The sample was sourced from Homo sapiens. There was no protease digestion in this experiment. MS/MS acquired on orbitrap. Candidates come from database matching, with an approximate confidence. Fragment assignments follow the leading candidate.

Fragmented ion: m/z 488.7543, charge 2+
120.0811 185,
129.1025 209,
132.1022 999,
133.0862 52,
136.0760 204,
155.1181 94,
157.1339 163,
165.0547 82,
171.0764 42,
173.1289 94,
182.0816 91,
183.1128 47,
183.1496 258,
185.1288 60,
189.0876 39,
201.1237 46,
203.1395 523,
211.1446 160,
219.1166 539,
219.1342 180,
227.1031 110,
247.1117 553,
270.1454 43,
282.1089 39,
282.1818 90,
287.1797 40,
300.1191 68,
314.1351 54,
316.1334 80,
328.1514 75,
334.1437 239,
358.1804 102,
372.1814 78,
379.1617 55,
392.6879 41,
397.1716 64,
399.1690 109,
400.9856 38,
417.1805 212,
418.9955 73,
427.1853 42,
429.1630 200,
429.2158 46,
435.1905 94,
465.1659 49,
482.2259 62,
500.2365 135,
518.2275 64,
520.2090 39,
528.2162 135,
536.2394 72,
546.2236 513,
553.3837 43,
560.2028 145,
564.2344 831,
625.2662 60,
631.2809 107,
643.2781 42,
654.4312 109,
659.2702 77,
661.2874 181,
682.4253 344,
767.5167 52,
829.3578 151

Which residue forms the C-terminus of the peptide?
Leucine or isoleucine, symbol L/I.

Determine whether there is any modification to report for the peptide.
Yes, the peptide is modified: oxidation on M1.

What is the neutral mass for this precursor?
The value is 975.494 Da, the product of (m/z − 1.00728) and 2.

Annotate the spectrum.
m/z 132.1022: y(1)+
m/z 203.1395: y(2)+
m/z 247.1117: b(2)+
m/z 334.1437: b(3)+
m/z 435.1905: b(4)+
m/z 564.2344: b(5)+
m/z 661.2874: b(6)+
m/z 185.1288: y(2)-H2O+
m/z 183.1128: b(2)-CH4SO+
m/z 270.1454: b(3)-CH4SO+
m/z 316.1334: b(3)-H2O+
m/z 417.1805: b(4)-H2O+
m/z 500.2365: b(5)-CH4SO+
m/z 546.2236: b(5)-H2O+
m/z 643.2781: b(6)-H2O+
m/z 219.1166: a(2)+
m/z 536.2394: a(5)+
m/z 171.0764: ST-H2O internal
m/z 183.1496: PL-CO internal
m/z 189.0876: ST internal
m/z 211.1446: PL internal
m/z 227.1031: EP internal
m/z 282.1818: PLA internal
m/z 328.1514: TEP internal

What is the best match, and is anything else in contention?
M[Oxidation]VSTEPLAL (near certain, 99%)

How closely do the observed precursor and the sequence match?
Calculated m/z: 488.7546; error: -0.7 ppm.

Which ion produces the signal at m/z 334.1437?
You are looking at b(3)+ at m/z 334.1437, which corresponds to the first 3 residues (MVS), charge 1+.

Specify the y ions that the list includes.
y1 and y2.